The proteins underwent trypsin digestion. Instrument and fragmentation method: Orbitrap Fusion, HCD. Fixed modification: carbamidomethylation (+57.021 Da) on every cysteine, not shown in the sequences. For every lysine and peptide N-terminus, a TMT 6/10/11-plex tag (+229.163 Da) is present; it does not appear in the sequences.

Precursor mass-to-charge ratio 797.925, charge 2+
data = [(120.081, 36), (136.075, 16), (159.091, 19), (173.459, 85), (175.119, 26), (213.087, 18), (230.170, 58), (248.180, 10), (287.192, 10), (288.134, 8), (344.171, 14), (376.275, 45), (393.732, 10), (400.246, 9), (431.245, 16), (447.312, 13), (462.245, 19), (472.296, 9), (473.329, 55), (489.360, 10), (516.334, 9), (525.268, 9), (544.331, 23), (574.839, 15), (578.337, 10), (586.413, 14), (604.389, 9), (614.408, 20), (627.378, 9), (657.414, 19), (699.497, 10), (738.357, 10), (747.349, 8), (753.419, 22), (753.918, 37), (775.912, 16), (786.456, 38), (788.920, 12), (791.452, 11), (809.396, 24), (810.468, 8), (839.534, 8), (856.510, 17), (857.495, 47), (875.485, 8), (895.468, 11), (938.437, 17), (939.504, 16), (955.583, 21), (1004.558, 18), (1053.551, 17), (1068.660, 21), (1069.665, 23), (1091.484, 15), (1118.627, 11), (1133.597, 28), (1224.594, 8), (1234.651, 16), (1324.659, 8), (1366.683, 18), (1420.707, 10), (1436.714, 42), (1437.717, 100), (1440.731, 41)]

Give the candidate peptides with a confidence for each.
GGSLIEAFETWR, probability 0.99

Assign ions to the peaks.
120.081 F immonium, 159.091 W immonium, 175.119 y1, 230.170 cleaved tag, 287.192 b1, 344.171 y2-17, 431.245 b3, 462.245 y3, 516.334 a4, 544.331 b4, 657.414 b5, 738.357 y5, 786.456 b6, 788.920 p-18^2, 809.396 y6, 857.495 b7, 938.437 y7, 1004.558 b8, 1133.597 b9, 1234.651 b10

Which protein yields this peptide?
Dihydropyrimidinase (DPYS, Q14117), residues 107 to 118.

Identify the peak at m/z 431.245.
You are looking at b3 at m/z 431.245, which corresponds to the first 3 residues (GGS), charge 1+.